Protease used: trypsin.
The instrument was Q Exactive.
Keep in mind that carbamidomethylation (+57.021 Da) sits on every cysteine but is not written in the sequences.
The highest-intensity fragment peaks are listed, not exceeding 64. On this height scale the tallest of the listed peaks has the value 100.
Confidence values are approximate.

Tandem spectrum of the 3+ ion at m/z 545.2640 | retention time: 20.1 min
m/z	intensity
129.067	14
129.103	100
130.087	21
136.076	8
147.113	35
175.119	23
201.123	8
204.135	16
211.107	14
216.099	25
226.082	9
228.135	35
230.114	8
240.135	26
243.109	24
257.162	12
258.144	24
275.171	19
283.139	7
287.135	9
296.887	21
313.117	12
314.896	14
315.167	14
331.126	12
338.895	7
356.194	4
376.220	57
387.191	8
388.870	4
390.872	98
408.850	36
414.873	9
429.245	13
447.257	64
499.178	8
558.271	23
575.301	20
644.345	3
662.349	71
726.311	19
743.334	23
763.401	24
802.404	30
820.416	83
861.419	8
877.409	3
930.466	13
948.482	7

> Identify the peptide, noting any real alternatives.
INQSDQGAGTSQATQK
Confidence: 99%
Competing matches: none

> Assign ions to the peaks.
{"y(1)": 147.113, "y(2)": 275.171, "y(3)": 376.220, "y(4)": 447.257, "y(6)": 662.349, "y(7)": 763.401, "y(8)": 820.416, "y(10)": 948.482, "b(2)": 228.135, "b(3)": 356.194, "b(7)": 743.334, "y(1)-H2O": 129.103, "y(1)-NH3": 130.087, "y(2)-H2O": 257.162, "y(2)-NH3": 258.144, "y(4)-H2O": 429.245, "y(6)-H2O": 644.345, "y(8)-H2O": 802.404, "y(10)-H2O": 930.466, "b(2)-NH3": 211.107, "b(7)-NH3": 726.311, "GA internal": 129.067, "QS internal": 216.099, "TQ internal": 230.114, "NQ internal": 243.109, "SQA internal": 287.135, "QSD-H2O internal": 313.117, "QSD internal": 331.126}

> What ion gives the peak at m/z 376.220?
You are looking at y(3) at m/z 376.220, which corresponds to the last 3 residues (TQK), charge 1+.